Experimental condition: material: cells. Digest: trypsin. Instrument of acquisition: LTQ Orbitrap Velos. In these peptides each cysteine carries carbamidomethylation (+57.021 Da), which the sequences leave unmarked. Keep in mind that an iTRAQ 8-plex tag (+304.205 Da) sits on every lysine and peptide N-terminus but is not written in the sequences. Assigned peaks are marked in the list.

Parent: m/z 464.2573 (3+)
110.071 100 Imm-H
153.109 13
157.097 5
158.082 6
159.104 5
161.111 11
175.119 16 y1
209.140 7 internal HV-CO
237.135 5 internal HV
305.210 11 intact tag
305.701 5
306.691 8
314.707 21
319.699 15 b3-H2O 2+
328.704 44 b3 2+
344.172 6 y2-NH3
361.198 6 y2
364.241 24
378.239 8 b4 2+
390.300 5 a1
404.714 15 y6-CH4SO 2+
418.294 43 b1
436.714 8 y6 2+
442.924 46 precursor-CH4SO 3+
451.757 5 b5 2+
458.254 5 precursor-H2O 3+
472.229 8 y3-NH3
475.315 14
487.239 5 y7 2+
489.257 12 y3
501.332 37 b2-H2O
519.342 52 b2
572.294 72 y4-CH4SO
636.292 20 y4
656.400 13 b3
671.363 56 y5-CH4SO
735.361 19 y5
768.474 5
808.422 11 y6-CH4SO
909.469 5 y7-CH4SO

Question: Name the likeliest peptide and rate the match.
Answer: {"LTHVM(ox)QWR": "99%"}